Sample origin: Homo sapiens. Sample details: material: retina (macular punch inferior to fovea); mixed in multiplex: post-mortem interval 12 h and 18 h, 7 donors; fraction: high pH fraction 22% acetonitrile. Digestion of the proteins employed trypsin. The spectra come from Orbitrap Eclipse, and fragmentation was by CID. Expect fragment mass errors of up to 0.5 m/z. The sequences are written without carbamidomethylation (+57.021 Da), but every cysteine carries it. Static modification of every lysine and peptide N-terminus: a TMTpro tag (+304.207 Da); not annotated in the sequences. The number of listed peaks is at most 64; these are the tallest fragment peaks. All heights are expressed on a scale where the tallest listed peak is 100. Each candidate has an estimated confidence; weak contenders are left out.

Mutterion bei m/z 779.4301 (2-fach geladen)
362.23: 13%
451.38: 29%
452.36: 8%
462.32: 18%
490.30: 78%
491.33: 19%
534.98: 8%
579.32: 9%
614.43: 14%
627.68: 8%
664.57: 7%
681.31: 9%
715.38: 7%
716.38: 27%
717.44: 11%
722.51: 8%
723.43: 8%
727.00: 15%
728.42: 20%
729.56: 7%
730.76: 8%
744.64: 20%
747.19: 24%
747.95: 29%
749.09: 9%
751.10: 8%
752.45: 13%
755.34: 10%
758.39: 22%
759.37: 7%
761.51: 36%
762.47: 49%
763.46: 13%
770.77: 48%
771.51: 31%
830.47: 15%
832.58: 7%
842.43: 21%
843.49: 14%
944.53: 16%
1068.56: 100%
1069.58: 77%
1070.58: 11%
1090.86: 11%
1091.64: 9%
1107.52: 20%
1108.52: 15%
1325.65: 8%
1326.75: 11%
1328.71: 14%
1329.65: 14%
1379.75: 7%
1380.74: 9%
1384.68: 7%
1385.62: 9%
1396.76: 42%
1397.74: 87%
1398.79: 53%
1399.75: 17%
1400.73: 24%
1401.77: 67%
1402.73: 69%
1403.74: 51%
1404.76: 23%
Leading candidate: GQPENNYK [99%]
Modifications: only the fixed ones
Molecular formula: C56[13C]14H110N14[15N]4O21
Theoretical neutral mass: 1556.8444 Da
Error: +0.8 ppm
Explained intensity: 38%
Bonds covered: 6 of 7
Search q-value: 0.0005
Precursor neutral mass: 1556.846 Da
Termini: one end was not made by the enzyme
Order not shown by the fragments: P3-E4
Interpreted peaks: 451.38 -> y1; 614.43 -> y2; 728.42 -> y3; 842.43 -> y4; 1068.56 -> y6; 534.98 -> y6 2+; 362.23 -> b1; 490.30 -> b2; 716.38 -> b4; 830.47 -> b5; 944.53 -> b6; 1107.52 -> b7; 462.32 -> a2; 770.77 -> p-H2O 2+; 452.36 -> y1 iso1; 491.33 -> b2 iso1; 717.44 -> b4 iso1; 729.56 -> y3 iso1; 1069.58 -> y6 iso1; 1108.52 -> b7 iso1